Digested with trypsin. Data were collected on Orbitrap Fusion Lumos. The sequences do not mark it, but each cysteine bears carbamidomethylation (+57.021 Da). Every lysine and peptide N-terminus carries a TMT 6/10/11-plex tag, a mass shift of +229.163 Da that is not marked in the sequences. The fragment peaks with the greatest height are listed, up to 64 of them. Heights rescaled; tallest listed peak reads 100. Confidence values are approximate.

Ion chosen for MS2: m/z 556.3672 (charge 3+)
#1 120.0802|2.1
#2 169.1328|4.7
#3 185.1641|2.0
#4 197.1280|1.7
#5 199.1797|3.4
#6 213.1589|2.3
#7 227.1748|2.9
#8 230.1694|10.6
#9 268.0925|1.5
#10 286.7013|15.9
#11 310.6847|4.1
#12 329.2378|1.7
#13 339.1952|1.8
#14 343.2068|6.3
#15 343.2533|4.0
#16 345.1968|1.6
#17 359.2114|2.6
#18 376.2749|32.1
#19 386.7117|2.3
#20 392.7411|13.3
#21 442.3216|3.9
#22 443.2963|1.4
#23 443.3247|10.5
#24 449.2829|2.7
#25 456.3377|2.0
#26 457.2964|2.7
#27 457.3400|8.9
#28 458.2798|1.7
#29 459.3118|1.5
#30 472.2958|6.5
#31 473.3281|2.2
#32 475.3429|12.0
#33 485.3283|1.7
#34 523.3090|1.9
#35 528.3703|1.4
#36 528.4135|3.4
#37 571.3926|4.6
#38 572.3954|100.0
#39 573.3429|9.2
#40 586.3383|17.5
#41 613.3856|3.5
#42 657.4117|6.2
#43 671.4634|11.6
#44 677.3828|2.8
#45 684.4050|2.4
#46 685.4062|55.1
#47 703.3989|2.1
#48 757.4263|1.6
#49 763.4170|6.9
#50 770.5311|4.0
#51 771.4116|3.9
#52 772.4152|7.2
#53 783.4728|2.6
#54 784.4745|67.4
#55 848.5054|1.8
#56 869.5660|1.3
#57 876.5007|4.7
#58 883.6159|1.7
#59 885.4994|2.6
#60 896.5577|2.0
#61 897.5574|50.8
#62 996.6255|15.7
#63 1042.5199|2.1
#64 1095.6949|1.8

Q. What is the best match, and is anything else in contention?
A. IENVVLVVPVK
Confidence in the match: firm, 99%
Alternative assignments: none

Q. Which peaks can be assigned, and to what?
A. y1 at 376.27; y2 at 475.34; y3 at 572.40; y3^2 at 286.70; y4 at 671.46; y5 at 770.53; y6 at 883.62; b1 at 343.25; b2 at 472.30; b3 at 586.34; b4 at 685.41; b5 at 784.47; b6 at 897.56; b7 at 996.63; b8 at 1095.69; a4 at 657.41; a6 at 869.57; internal-VP-CO at 169.13; internal-VL-CO at 185.16; internal-VP at 197.13; internal-VL at 213.16; whole tag at 230.17

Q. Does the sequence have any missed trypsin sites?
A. The peptide contains none.

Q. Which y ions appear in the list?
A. y1, y2, y3, y4, y5 and y6.